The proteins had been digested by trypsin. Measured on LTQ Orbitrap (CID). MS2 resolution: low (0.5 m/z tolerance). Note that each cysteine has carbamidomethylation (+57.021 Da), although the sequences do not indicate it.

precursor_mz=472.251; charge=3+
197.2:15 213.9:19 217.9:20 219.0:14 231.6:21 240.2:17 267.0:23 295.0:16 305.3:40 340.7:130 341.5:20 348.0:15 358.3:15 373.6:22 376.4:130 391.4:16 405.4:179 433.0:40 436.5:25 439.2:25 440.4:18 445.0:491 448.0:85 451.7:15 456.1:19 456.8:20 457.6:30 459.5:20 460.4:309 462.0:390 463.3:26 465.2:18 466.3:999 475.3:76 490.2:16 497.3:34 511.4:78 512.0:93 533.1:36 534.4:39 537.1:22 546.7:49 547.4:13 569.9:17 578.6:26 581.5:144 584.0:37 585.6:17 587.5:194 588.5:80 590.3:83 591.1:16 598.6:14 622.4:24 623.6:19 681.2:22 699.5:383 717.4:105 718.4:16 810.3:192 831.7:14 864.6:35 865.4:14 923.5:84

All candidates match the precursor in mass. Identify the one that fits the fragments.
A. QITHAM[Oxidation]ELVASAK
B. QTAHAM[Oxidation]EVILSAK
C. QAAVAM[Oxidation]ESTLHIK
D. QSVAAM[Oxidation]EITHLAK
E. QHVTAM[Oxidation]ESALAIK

QITHAM[Oxidation]ELVASAK, labeled A. In terms of matched b and y ions, the counts are 12 for A, 2 for B, 3 for C, 3 for D and 5 for E.

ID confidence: 99%
Annotated peaks:
| m/z | ion |
|---|---|
| 305.3 | y3 |
| 376.4 | y4 |
| 475.3 | y5 |
| 717.4 | y7 |
| 864.6 | y8 |
| 433.0 | y8^2+ |
| 537.1 | y10^2+ |
| 587.5 | y11^2+ |
| 459.5 | y9-H2O^2+ |
| 463.3 | b4-NH3 |
| 534.4 | b5-NH3 |
| 340.7 | b6-H2O^2+ |
| 405.4 | b7-H2O^2+ |
| 462.0 | b8-H2O^2+ |
| 511.4 | b9-H2O^2+ |
| 590.3 | b11-H2O^2+ |
| 466.3 | parent-H2O^3+ |
| 718.4 | y7 iso1 |
| 865.4 | y8 iso1 |